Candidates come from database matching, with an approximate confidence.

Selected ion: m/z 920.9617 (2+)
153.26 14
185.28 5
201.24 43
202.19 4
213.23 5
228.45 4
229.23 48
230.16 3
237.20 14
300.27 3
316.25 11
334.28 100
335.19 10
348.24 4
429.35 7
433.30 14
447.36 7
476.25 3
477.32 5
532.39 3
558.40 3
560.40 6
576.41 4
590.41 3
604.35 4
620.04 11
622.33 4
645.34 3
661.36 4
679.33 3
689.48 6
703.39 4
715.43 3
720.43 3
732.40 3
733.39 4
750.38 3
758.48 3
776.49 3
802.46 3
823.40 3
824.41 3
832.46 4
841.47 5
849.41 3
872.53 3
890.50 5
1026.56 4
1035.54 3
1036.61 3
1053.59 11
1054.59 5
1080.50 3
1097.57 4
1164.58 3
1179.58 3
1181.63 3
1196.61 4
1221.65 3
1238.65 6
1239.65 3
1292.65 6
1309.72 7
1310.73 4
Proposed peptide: VISFIESNYQGAVVPMS [high]
Share of listed intensity explained: 51%
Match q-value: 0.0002
Observed mass: 1839.909 Da
Fragment ions: 334.28 [y3] | 433.30 [y4] | 237.20 [y2] | 1053.59 [b9] | 316.25 [y3-H2O] | 1309.72 [b12] | 429.35 [b4-H2O] | 447.36 [b4] | 560.40 [b5] | 689.48 [b6] | 1238.65 [b11] | 1292.65 [b12-NH3] | 213.23 [b2] | 1054.59 [b9 isotope] | 185.28 [a2] | 890.50 [b8] | 1310.73 [b12 isotope] | 1181.63 [b10] | 872.53 [b8-H2O] | 1221.65 [b11-NH3] | 1239.65 [b11 isotope] | 758.48 [b7-H2O] | 1035.54 [b9-H2O] | 1164.58 [b10-NH3] | 300.27 [b3] | 776.49 [b7]

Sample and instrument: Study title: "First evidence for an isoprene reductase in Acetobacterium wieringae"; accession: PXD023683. The digesting enzyme was trypsin. MS2 spectra: HCD, acquired on Orbitrap Fusion Lumos. MS2 resolution: low (0.5 m/z tolerance).